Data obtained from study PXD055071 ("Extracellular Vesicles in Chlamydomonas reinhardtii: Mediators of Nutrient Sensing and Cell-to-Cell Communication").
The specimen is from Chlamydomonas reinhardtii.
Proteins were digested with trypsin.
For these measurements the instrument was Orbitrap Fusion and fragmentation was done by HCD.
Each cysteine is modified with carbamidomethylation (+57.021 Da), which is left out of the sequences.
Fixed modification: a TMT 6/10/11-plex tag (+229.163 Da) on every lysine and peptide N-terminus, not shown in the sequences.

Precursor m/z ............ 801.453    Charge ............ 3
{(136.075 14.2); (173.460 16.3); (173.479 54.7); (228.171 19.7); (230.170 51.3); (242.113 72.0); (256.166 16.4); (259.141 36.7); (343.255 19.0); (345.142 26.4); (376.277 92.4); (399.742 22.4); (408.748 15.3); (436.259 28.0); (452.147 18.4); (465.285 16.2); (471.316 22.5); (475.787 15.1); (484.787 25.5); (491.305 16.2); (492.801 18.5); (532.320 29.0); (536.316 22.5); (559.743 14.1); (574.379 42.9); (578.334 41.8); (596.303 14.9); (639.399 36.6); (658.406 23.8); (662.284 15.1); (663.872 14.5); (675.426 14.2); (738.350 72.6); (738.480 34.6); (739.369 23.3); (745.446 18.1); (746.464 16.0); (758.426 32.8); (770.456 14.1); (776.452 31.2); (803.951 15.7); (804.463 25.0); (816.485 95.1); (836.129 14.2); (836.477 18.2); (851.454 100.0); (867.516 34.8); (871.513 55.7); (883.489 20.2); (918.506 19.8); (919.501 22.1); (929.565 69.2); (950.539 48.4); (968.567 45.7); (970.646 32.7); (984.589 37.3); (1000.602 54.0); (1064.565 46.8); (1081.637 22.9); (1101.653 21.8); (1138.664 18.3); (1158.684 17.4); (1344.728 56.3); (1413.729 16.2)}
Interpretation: QLPAVETLGSLNVICSDK, probability 98%
Molecular formula: C99[13C]8H182N24[15N]2O33S
Observed mass: 2401.337 Da
Residues the ladder does not order: Q1-L2, P3-A4, S10-L11, N12-V13, I14-C15
Peak identities: y1 (376.277), y2 (491.305), y3 (578.334), y5 (851.454), y7 (1064.565), b2 (471.316), b4 (639.399), b5 (738.480), b6 (867.516), b7 (968.567), b8 (1081.637), b9 (1138.664), b7-H2O (950.539), whole tag (230.170)